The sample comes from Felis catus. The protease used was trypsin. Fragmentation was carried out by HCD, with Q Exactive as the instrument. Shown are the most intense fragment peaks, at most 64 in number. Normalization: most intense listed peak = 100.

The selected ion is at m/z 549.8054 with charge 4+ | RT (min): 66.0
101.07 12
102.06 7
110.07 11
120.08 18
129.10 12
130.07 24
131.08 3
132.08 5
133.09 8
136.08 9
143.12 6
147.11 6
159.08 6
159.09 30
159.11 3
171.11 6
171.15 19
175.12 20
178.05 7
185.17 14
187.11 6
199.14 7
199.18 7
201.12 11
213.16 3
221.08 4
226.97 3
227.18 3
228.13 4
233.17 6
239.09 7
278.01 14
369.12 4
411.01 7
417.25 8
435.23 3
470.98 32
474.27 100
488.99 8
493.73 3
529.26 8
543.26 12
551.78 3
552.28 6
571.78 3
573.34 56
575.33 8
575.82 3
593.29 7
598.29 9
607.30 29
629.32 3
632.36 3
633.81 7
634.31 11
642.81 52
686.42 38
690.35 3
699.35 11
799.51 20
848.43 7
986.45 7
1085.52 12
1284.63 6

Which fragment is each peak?
101.07 [imm. Q]; 102.06 [imm. E]; 131.08 [a2]; 143.12 [GL-CO internal]; 159.08 [b2]; 171.11 [GL internal]; 175.12 [y1]; 185.17 [LV-CO internal]; 199.18 [LI-CO internal]; 213.16 [LV internal]; 227.18 [LI internal]; 228.13 [VQ internal]; 417.25 [y3]; 474.27 [y4]; 493.73 [b9(2+)]; 543.26 [b10(2+)]; 573.34 [y5]; 598.29 [b11-H2O(2+)]; 607.30 [b11(2+)]; 633.81 [b12-H2O(2+)]; 634.31 [b12-NH3(2+)]; 642.81 [b12(2+)]; 686.42 [y6]; 690.35 [b13-H2O(2+)]; 699.35 [b13(2+)]; 799.51 [y7]; 986.45 [b9]; 1085.52 [b10]; 1284.63 [b12]

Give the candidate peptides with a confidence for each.
ASEDLRQEGVQALILVGLER
How sure: very strong, 99%

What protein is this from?
Collagen type VI alpha 3 chain (COL6A3, A0ABI7X184), residues 1759 to 1778.

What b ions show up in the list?
b2, b9, b10, b11, b12 and b13.

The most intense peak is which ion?
m/z 474.27 = y4; the last 4 residues (GLER), charge 1+.

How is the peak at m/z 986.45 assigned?
The peak at m/z 986.45 comes from b9, that is, the first 9 residues (ASEDLRQEG), charge 1+.